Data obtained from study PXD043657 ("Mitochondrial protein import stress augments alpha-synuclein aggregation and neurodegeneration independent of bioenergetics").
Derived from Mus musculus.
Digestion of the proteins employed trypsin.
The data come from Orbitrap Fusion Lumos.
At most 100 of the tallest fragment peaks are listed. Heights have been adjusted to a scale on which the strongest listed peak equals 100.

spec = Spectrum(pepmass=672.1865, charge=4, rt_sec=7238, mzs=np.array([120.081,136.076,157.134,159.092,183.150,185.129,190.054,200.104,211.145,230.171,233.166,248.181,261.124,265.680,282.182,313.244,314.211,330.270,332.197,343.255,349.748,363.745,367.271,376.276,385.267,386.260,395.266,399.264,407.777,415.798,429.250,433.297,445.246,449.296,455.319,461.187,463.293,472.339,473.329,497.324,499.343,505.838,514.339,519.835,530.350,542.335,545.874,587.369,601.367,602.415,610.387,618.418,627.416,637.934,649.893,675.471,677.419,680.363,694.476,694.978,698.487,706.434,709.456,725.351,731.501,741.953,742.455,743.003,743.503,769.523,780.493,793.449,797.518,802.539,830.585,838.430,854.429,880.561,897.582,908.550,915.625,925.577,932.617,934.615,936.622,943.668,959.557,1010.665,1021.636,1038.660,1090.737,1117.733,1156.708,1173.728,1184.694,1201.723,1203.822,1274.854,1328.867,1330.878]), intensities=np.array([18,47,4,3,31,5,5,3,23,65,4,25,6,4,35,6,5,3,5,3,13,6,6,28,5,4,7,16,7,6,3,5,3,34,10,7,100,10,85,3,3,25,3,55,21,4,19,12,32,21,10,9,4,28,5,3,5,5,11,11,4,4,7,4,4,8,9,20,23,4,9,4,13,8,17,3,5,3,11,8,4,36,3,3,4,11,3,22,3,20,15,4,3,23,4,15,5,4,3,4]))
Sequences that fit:
1. (tmt)-RLQVAQLYPIAIFIK(tmt)PK(tmt) (prob. 99%)
Modified residues: a TMT 6/10/11-plex tag on the N-terminus, a TMT 6/10/11-plex tag on K15 and a TMT 6/10/11-plex tag on K17
Calculated mass: 2684.7078 Da
Matched intensity: 79%
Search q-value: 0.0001
Taxon: Mus musculus
Assigned peaks:
463.29	b6^2+
473.33	y2
230.17	intact tag
519.84	b7^2+
136.08	immonium Y
925.58	b6
282.18	int. PIA
601.37	b8^2+
183.15	int. PI-28
376.28	y1
637.93	y7^2+
743.50	y9^2+ 13C
1173.73	a8
211.15	int. PI
1010.67	a7
602.42	y6^2+
743.00	y9^2+
1038.66	b7
545.87	y5^2+
120.08	immonium F
830.59	y3
399.26	b5^2+
1201.72	b8
1090.74	y5
797.52	b5
943.67	y4
897.58	a6
694.98	y8^2+ 13C
694.48	y8^2+
610.39	b3-17
455.32	y2-18
472.34	y4^2+
742.46	b11^2+ 13C
618.42	int. FIK(tmt)
780.49	b5-17
741.95	b11^2+
908.55	b6-17
395.27	int. PIAI
709.46	b4-17
363.75	b4^2+
261.12	int. YP
415.80	y3^2+
332.20	int. AIF
649.89	b9^2+
314.21	b3^2+
185.13	int. IA
1203.82	y6
627.42	b3
706.43	b10^2+
1274.85	y7
769.52	a5
542.34	int. PIAIF
731.50	int. IFIK(tmt)
1184.69	b8-17
157.13	int. IA-28
445.25	int. YPIA
200.10	int. AQ
1021.64	b7-17